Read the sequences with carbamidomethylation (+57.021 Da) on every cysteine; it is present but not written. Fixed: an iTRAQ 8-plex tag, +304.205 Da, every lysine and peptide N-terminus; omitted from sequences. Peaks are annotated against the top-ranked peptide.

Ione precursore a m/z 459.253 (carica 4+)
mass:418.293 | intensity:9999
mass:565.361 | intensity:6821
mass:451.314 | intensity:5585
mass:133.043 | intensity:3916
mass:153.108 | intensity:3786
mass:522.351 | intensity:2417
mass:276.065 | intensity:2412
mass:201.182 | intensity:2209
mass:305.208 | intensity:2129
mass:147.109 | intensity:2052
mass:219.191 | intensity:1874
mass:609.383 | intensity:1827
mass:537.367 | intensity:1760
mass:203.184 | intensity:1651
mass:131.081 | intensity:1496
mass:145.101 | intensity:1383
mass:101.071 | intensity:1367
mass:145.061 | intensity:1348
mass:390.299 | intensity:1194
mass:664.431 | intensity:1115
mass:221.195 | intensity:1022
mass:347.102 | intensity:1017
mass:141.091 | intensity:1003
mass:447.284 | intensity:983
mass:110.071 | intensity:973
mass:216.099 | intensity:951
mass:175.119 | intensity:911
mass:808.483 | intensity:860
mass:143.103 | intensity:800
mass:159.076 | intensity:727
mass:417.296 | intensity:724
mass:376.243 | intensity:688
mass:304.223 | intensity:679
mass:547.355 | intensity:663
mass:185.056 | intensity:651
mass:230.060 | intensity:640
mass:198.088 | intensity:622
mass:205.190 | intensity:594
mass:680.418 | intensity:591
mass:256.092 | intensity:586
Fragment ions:
- y(1), 451.314
- y(2), 522.351
- y(3), 609.383
- y(4), 680.418
- b(1), 418.293
- b(2), 565.361
- b(3), 664.431
- b(5), 808.483
- b(2)-H2O, 547.355
- a(1), 390.299
- a(2), 537.367
- internal-AS-CO, 131.081
- internal-SG, 145.061
- internal-AS, 159.076
- internal-CD, 276.065
- Imm-C(cam), 133.043
- cleaved tag, 305.208
Call: LFVSGACDASAK
Conf.: 99%
Elemental formula: C66[13C]14H132N20[15N]2O24S
Monoisotopic mass: 1832.9916 Da
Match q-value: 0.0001
Protein match: G protein subunit beta 1 (GNB1, A0A452E4A8)
Residues: 183-194
Protein's organism: Capra hircus
Neutral mass: 1832.983 Da
Residues whose order the peaks leave open: S4-G5, A6-D8

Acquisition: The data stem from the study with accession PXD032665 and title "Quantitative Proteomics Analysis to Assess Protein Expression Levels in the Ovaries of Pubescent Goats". The sample was prepared from Capra hircus. Conditions of this sample: strain: Anhui white goat; material: ovary; itraq mix: prepubertal and pubertal ovaries. Proteins were digested with trypsin. Measured on Q Exactive HF.